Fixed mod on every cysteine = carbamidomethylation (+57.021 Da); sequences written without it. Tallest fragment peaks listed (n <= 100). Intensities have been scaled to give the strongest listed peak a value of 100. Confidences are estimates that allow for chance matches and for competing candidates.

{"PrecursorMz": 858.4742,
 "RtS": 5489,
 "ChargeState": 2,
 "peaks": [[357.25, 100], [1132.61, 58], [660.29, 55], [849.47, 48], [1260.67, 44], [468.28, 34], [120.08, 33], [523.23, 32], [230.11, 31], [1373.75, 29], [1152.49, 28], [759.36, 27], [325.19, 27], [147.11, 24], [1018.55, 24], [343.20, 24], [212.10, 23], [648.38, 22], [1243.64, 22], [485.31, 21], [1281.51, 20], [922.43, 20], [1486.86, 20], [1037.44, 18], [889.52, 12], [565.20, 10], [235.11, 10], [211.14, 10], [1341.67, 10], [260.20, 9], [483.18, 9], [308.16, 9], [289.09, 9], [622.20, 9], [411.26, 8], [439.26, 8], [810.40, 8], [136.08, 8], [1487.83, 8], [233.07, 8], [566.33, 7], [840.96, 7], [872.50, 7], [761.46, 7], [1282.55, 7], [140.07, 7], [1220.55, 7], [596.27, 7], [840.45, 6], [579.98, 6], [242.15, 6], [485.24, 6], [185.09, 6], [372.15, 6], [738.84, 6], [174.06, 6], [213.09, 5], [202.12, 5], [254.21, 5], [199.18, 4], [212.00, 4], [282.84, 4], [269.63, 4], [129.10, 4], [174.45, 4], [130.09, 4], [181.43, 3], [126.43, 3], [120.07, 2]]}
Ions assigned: [(357.25, "y(3)"), (1132.61, "y(9)"), (849.47, "prec-H2O 2+"), (1260.67, "y(10)"), (468.28, "y(4)-NH3"), (230.11, "b(2)"), (1373.75, "y(11)"), (325.19, "b(3)-H2O"), (147.11, "y(1)"), (1018.55, "y(8)"), (343.20, "b(3)"), (212.10, "b(2)-H2O"), (648.38, "y(5)"), (1243.64, "y(10)-NH3"), (485.31, "y(4)"), (889.52, "y(7)"), (211.14, "internal-PL"), (1341.67, "b(11)-H2O"), (260.20, "y(2)"), (439.26, "b(4)-NH3"), (810.40, "b(7)-NH3"), (136.08, "imm. Y"), (566.33, "b(5)-H2O"), (872.50, "y(7)-NH3"), (761.46, "y(6)"), (242.15, "internal-LQ"), (485.24, "internal-LQNE"), (213.09, "b(2)-NH3"), (202.12, "a(2)"), (129.10, "y(1)-H2O"), (130.09, "y(1)-NH3")]
Candidates, best first:
- QTLLQNEQLYQPLK: very strong
PTMs: none
Theoretical neutral mass: 1714.9254 Da
Explained intensity: 60%
Cleavages seen: 12 of 13
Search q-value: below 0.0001
From protein: T-cell surface glycoprotein CD3 gamma chain (Cd3g, P11942)
Residues: 151-164
Neutral mass: 1714.934 Da
Order taken from the database: Q1-T2

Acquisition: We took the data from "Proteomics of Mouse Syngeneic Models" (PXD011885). The sample under study is from Mus musculus. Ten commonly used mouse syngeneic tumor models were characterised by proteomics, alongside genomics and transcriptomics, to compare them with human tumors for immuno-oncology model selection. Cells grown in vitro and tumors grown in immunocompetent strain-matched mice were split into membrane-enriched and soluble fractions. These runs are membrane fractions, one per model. Experimental condition: strain: EL4; tumor type: T cell lymphoma; extract: membrane-enriched fraction. enzyme=trypsin. Instrument = Q Exactive; fragmentation = HCD.